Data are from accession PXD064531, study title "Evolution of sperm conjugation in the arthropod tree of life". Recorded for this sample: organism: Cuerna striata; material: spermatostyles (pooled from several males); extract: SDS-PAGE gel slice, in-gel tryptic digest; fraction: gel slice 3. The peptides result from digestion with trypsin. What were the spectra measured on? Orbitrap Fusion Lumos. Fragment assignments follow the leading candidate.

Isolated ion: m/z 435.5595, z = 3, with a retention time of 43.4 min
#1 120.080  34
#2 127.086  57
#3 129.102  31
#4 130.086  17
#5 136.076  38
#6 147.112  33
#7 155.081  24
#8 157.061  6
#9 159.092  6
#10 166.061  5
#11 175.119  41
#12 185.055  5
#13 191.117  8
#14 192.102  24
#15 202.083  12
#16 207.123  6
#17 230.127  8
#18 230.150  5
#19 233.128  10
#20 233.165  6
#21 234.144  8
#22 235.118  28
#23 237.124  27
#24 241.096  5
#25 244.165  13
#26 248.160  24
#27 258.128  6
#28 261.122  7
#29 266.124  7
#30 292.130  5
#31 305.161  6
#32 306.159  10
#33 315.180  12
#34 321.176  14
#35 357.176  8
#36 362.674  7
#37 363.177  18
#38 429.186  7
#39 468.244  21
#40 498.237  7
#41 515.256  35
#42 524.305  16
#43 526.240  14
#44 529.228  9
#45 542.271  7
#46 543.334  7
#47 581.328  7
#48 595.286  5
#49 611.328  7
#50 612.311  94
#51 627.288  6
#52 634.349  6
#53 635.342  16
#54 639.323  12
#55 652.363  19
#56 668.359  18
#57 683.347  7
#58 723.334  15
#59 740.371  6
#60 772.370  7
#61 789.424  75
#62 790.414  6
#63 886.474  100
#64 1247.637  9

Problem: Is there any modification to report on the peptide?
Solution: No modification to report.

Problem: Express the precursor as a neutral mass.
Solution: Subtract 1.00728 from the m/z and multiply the result by 3: 1303.657 Da.

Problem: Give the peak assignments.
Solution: y7 886.474, y6 789.424, a2 127.086, immonium Y 136.076, y1 147.112, y1-H2O 129.102, b2 155.081, y2 248.160, y5 652.363, internal PHQ 363.177, y1-NH3 130.086, y5-NH3 635.342, y4 524.305, internal PHQY 526.240, internal PHQYL 639.323, y10 1247.637, internal HQYL 542.271, internal HQY 429.186, b5-H2O 498.237, y5-H2O 634.349, internal PHQYLT 740.371, y2-H2O 230.150

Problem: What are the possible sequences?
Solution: GPYTPHQYLTK
Probability: 99%

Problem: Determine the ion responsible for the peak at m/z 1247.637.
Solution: m/z 1247.637 corresponds to y10, i.e. the last 10 residues (PYTPHQYLTK), charge 1+.

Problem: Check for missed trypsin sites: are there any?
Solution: The peptide contains none.

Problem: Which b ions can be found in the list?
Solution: b2.